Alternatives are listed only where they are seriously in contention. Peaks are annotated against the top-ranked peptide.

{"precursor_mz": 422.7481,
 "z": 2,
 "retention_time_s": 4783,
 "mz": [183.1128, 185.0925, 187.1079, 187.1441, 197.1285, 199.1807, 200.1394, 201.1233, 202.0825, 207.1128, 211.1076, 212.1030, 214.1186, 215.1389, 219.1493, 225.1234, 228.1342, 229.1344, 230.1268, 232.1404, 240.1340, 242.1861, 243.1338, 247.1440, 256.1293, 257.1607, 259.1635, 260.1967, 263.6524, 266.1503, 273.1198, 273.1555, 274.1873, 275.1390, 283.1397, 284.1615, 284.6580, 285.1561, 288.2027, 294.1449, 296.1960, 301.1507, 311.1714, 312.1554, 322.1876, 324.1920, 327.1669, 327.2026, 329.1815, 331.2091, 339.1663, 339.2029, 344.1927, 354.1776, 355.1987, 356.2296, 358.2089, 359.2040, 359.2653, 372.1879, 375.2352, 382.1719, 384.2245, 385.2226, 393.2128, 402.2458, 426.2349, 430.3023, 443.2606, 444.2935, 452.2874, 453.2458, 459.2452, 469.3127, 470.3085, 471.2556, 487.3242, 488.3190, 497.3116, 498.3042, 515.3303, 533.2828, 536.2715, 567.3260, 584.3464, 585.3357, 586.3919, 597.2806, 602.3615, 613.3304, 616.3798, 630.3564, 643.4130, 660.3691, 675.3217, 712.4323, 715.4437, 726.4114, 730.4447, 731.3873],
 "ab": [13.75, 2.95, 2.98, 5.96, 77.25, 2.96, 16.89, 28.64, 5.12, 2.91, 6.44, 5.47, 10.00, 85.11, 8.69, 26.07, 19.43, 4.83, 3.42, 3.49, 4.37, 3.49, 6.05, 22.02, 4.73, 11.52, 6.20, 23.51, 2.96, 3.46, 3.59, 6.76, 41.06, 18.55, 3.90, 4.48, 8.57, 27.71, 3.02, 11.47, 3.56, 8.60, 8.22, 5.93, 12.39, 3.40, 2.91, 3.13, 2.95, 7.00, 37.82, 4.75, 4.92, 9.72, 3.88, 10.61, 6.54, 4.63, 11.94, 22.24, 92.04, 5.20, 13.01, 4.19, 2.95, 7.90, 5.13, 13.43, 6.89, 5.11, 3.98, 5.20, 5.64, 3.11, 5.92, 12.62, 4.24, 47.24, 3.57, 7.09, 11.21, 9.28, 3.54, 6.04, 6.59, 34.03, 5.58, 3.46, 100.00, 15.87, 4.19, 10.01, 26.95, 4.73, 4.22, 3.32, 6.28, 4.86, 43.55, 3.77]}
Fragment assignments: 215.1389 -> a2 | 225.1234 -> b2-H2O | 243.1338 -> b2 | 257.1607 -> y2-NH3 | 274.1873 -> y2 | 329.1815 -> a3 | 339.1663 -> b3-H2O | 358.2089 -> y3-NH3 | 375.2352 -> y3 | 470.3085 -> y4-H2O | 488.3190 -> y4 | 584.3464 -> y5-H2O | 585.3357 -> y5-NH3 | 602.3615 -> y5 | 715.4437 -> y6
Best match: ELNLTVR
Reliability: near certain
Formula: C36H65N11O12
Error: +0.3 ppm
Bond coverage: 5 of 6
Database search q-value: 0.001
Source protein: ABC-type drug export system, ATP-binding protein (CT0184, Q8KFY6)
Protein positions: 27-33
Protein's organism: Chlorobaculum tepidum
Residues whose order the peaks leave open: V6-R7
Likely interfering peptide: LSGGVAVLK/2 at m/z 422.27, with 201.1233 -> b2 | 260.1967 -> y2 | 359.2653 -> y3 | 430.3023 -> y4 | 586.3919 -> y6 | 643.4130 -> y7 | 730.4447 -> y8

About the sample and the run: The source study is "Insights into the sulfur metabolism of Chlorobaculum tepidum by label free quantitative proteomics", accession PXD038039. Organism: Chlorobaculum tepidum TLS. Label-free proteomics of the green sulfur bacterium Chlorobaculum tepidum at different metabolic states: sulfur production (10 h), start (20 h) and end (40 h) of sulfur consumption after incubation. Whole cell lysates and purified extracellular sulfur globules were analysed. The sample: material: whole cell lysate; time: 40 hours post incubation. The enzyme used for digestion was trypsin. The technique used to fragment the peptides was HCD.